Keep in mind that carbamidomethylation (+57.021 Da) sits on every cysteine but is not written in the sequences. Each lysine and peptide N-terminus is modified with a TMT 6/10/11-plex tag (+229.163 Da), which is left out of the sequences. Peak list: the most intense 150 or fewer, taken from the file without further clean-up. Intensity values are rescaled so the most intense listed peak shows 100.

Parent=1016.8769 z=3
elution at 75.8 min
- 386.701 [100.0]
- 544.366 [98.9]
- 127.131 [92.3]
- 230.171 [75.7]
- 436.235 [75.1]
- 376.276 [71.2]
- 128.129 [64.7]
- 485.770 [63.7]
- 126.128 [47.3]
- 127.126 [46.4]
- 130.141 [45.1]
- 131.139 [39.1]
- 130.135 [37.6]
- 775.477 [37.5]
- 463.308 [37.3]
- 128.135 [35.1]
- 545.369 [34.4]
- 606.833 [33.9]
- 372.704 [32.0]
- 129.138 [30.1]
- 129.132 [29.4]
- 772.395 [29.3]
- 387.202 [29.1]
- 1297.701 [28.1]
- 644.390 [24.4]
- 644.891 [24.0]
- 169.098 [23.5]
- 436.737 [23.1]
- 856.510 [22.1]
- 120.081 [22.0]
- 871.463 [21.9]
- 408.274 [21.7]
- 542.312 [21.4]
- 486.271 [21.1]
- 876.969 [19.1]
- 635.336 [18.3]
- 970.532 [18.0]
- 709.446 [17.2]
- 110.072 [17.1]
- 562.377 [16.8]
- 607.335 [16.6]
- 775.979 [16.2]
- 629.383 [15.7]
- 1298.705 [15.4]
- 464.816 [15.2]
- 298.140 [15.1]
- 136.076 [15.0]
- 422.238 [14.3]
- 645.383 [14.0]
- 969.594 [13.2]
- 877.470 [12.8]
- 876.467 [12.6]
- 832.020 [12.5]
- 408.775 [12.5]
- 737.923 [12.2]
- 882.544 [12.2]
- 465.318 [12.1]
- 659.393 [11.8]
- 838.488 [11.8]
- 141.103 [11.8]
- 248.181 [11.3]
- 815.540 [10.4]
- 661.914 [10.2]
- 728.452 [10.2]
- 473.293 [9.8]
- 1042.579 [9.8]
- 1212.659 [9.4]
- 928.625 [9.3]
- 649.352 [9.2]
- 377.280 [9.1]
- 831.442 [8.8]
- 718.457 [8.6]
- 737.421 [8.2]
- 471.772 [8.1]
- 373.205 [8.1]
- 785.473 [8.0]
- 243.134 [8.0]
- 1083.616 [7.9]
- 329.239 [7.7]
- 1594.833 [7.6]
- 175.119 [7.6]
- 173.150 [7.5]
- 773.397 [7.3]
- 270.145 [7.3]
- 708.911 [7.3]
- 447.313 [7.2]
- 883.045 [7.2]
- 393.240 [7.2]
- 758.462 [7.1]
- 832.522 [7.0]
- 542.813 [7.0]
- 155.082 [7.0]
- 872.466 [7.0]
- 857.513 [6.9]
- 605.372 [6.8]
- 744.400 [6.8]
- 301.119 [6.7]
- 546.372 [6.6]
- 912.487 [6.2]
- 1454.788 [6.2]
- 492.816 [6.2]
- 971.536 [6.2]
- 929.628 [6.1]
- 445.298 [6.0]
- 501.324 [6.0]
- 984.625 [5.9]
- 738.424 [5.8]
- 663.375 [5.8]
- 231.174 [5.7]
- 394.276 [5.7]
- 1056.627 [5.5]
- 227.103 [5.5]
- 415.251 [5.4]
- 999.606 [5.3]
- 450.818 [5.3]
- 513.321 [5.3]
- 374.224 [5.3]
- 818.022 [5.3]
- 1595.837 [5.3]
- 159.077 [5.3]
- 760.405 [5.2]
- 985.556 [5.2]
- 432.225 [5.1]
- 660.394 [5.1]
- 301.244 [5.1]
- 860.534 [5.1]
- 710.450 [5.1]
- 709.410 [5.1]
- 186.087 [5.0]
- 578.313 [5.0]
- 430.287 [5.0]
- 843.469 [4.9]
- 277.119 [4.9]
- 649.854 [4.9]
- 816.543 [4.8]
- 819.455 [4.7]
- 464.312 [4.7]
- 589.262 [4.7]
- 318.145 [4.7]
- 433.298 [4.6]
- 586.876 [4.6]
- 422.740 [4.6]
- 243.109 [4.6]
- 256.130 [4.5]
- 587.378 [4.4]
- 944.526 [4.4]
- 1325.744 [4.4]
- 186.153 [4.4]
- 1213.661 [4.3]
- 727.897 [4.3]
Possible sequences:
1. GQYGHVVIELEPAEPGTGFEFVSK - 0.99
PTMs: only the fixed ones
Monoisotopic mass: 3047.6010 Da
Share of listed intensity explained: 71%
Bonds covered: 18 of 23
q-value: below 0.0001
From protein: Elongation factor G (fusA, Q31PV4)
Residues: 504-527
Protein's organism: Synechococcus elongatus
Order taken from the database: G1-Q2, P12-E14, P15-T17
Peak assignments:
110.072,Imm-H
120.081,Imm-F
126.128,reporter ion
127.126,reporter ion
127.131,reporter ion
128.129,reporter ion
128.135,reporter ion
129.132,reporter ion
129.138,reporter ion
130.135,reporter ion
130.141,reporter ion
131.139,reporter ion
136.076,Imm-Y
141.103,internal PA-28
155.082,internal PG
159.077,internal GT
169.098,internal PA
227.103,internal EP
230.171,intact tag
231.174,intact tag isotope
243.134,internal IE
256.130,internal PGT
277.119,internal FE
298.140,internal EPA
376.276,y1
377.280,y1 isotope
386.701,b5^2
387.202,b5^2 isotope
415.251,b2
436.235,b6^2
436.737,b6^2 isotope
445.298,y2-18
463.308,y2
464.312,y2 isotope
485.770,b7^2
486.271,b7^2 isotope
542.312,b8^2
542.813,b8^2 isotope
544.366,y3-18
545.369,y3-18 isotope
546.372,y3-18 2nd isotope
562.377,y3
578.313,b3
589.262,internal PGTGFE
606.833,b9^2
607.335,b9^2 isotope
635.336,b4
649.352,y10^2
649.854,y10^2 isotope
663.375,b10^2
709.446,y4
710.450,y4 isotope
727.897,b11^2
744.400,a5
772.395,b5
773.397,b5 isotope
838.488,y5
843.469,a6
871.463,b6
872.466,b6 isotope
876.467,b14^2
876.969,b14^2 isotope
877.470,b14^2 2nd isotope
970.532,b7
971.536,b7 isotope
985.556,y6
1042.579,y7
1083.616,b8
1212.659,b9
1213.661,b9 isotope
1297.701,y10
1298.705,y10 isotope
1325.744,b10
1454.788,b11
1594.833,y13
1595.837,y13 isotope

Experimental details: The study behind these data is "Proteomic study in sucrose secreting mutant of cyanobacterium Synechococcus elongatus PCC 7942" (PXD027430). The specimen is from Synechococcus elongatus PCC 7942 = FACHB-805. Protein digestion was performed with trypsin. The mass spectrometer used for acquisition was Q Exactive HF.